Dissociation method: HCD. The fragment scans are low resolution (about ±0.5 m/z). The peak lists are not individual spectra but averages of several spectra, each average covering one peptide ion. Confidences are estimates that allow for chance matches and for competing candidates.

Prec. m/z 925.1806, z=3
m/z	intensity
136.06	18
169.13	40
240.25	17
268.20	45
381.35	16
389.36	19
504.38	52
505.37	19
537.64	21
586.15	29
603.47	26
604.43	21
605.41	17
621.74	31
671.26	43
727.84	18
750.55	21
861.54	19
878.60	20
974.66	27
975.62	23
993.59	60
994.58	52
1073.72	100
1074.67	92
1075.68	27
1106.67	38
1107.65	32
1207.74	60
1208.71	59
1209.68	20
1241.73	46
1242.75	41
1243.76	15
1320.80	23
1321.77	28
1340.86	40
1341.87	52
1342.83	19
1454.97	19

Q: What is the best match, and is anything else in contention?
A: KLEPLETYVPAVLLTIDQFVDLEK
P(correct): 0.99

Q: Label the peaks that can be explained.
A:
- b9, 1073.72
- y8, 993.59
- y10, 1207.74
- y4, 504.38
- b11, 1241.73
- b12^2+, 671.26
- b11 isotope, 1242.75
- b12, 1340.86
- y9, 1106.67
- y9 isotope, 1107.65
- b11^2+, 621.74
- b10^2+, 586.15
- b8, 974.66
- y5, 603.47
- y11, 1320.80
- b9^2+, 537.64
- y6, 750.55
- y7, 878.60
- y7-NH3, 861.54
- y3, 389.36
- y4 isotope, 505.37
- Y immonium, 136.06
- b13^2+, 727.84